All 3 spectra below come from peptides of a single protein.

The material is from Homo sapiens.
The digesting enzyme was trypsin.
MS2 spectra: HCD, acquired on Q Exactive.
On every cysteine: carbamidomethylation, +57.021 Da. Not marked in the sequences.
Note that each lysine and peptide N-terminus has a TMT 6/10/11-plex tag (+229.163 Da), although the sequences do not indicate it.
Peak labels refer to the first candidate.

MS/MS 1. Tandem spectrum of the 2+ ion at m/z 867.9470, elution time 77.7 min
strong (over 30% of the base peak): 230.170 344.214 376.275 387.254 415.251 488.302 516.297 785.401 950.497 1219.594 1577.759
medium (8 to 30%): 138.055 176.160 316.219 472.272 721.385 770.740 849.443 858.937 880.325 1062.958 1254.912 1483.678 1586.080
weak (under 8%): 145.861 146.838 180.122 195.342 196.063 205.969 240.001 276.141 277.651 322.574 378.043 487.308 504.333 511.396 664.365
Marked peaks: y1+ 376.275, y2+ 504.333, y3+ 664.365, y4+ 721.385, y6+ 849.443, y7+ 950.497, y10+ 1219.594, b1+ 344.214, b2+ 415.251, b3+ 516.297, b6+ 785.401, y2-NH3+ 487.308, a1+ 316.219, a2+ 387.254, a3+ 488.302, precursor-H2O++ 858.937, intact tag 230.170
What it could be:
  NATPGDTGAGCQK, probability 99%

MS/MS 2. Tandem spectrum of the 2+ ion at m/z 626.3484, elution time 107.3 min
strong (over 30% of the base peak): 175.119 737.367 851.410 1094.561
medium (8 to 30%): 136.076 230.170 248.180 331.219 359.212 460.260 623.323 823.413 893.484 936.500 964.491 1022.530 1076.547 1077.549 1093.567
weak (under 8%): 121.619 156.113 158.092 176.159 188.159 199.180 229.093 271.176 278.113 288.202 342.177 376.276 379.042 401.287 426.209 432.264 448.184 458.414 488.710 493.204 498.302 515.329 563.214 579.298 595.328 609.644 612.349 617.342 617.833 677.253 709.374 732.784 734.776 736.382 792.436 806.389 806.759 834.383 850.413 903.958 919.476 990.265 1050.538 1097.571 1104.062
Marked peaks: y1+ 175.119, y2+ 288.202, y3+ 401.287, y4+ 515.329, y6+ 792.436, y7+ 893.484, b1+ 359.212, b2+ 460.260, b3+ 623.323, b4+ 737.367, b5+ 851.410, b6+ 964.491, y1-NH3+ 158.092, y2-NH3+ 271.176, y4-NH3+ 498.302, y5-NH3+ 612.349, b5-NH3+ 834.383, a1+ 331.219, a2+ 432.264, a3+ 595.328, a4+ 709.374, a5+ 823.413, a6+ 936.500, precursor-H2O++ 617.342, precursor-NH3++ 617.833, internal NN 229.093, internal YN 278.113, internal NNI 342.177, internal TYNN 493.204, immonium Y 136.076, intact tag 230.170
What it could be:
  ETYNNIIR, probability 99%

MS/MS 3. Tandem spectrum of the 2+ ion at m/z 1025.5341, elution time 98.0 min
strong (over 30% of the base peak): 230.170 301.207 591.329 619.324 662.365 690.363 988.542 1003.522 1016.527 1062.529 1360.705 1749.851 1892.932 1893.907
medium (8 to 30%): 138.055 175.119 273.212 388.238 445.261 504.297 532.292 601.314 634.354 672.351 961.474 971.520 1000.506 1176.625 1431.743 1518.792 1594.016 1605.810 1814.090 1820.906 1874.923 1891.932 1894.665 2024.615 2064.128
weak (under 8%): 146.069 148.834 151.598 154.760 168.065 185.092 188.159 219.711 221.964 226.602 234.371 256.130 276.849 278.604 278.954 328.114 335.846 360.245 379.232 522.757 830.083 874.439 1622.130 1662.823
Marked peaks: y1+ 175.119, y6+ 634.354, y10+ 988.542, y12+ 1176.625, y14+ 1360.705, y15+ 1431.743, y16+ 1518.792, y17+ 1605.810, y18+ 1662.823, y19+ 1749.851, b1+ 301.207, b2+ 388.238, b3+ 445.261, b4+ 532.292, b5+ 619.324, b6+ 690.363, b8+ 874.439, b9+ 961.474, b10+ 1062.529, y10-NH3+ 971.520, b5-H2O+ 601.314, b6-H2O+ 672.351, a1+ 273.212, a2+ 360.245, a4+ 504.297, a5+ 591.329, a6+ 662.365, precursor-H2O++ 1016.527, internal PS 185.092, internal SAP 256.130, intact tag 230.170
What it could be:
  ASGSSAPSSTPGTVSLSTAR, probability 99%

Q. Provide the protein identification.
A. Mucin-5AC (MUC5AC, P98088).